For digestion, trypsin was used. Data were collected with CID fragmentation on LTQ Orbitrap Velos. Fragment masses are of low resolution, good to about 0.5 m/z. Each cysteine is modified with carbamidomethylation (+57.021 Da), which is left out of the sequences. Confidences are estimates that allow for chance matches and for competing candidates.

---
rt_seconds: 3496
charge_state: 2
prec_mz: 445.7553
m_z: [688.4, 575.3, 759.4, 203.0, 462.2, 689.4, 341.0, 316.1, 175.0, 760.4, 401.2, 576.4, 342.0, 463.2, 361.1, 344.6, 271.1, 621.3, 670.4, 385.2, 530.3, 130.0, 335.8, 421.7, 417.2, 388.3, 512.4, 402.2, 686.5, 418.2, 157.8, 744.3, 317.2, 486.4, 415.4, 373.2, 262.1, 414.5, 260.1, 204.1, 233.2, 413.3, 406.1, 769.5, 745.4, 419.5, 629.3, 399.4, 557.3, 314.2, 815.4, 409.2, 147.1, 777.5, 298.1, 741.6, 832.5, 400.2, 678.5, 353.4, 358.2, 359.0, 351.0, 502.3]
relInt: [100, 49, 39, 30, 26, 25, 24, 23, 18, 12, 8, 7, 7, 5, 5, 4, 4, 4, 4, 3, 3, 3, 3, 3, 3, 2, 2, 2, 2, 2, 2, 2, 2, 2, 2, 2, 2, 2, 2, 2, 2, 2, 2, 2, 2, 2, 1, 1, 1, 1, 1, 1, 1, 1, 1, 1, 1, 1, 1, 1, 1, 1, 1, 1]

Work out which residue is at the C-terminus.
K, lysine.

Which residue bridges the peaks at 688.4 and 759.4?
Gap 71.0: alanine (A), residue mass 71.0.

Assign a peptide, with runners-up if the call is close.
MALLTVDK
Probability: 99%

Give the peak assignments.
361.1: y(3) | 462.2: y(4) | 575.3: y(5) | 688.4: y(6) | 759.4: y(7) | 203.0: b(2) | 316.1: b(3) | 530.3: b(5) | 744.3: b(7) | 130.0: y(1)-NH3 | 670.4: y(6)-H2O | 512.4: b(5)-H2O | 175.0: a(2) | 401.2: a(4) | 463.2: y(4) isotope | 576.4: y(5) isotope | 689.4: y(6) isotope | 760.4: y(7) isotope

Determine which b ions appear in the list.
b2, b3, b5 and b7.

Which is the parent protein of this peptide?
Potassium uptake protein (ktrA, Q5ZZZ4, Mesomycoplasma hyopneumoniae), residues 134 to 141.

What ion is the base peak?
The identity of the m/z 688.4 peak is y(6): the last 6 residues (LLTVDK), charge 1+.

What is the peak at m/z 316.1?
m/z 316.1: b(3), the first 3 residues (MAL), charge 1+.